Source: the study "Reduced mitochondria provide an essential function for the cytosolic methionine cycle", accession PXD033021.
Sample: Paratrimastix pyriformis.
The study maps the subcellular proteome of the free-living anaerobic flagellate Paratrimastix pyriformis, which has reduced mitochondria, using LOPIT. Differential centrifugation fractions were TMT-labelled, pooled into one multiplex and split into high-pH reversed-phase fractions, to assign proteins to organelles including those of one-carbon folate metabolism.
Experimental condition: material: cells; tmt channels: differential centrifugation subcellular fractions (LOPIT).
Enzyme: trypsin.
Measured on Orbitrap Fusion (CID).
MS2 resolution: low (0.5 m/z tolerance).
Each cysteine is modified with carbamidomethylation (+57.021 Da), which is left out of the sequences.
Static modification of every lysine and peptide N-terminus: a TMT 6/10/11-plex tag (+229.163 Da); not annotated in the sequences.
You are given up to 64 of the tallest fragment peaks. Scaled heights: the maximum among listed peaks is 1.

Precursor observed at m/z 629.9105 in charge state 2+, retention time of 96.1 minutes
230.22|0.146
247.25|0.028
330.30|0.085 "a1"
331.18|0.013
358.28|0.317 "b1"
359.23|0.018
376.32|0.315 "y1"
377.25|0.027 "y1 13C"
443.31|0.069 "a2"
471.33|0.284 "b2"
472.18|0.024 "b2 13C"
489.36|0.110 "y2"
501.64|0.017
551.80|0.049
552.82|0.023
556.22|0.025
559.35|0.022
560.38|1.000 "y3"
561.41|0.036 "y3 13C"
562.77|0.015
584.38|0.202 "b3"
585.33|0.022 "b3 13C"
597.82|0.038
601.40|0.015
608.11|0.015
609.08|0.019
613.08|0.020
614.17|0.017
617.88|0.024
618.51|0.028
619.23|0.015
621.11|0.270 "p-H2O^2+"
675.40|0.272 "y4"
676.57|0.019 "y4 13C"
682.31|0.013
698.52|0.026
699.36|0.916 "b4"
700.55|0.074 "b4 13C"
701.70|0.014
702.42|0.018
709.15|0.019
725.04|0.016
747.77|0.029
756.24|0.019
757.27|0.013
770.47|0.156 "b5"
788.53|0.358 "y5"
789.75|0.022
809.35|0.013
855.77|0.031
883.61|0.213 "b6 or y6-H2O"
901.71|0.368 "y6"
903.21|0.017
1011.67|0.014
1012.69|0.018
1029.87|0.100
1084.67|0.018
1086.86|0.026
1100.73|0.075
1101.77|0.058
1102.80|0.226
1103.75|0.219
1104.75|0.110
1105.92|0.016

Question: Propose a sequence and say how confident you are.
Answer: QIIDAIK - 0.99

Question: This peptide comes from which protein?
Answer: DNA sliding clamp PCNA (PAPYR_8412, A0ABQ8UAP4), residues 14 to 20.

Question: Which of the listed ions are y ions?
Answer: y1, y2, y3, y4, y5 and y6.

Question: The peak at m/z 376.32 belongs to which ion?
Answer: Ion y1 is the peak at m/z 376.32: the last residue (K), charge 1+.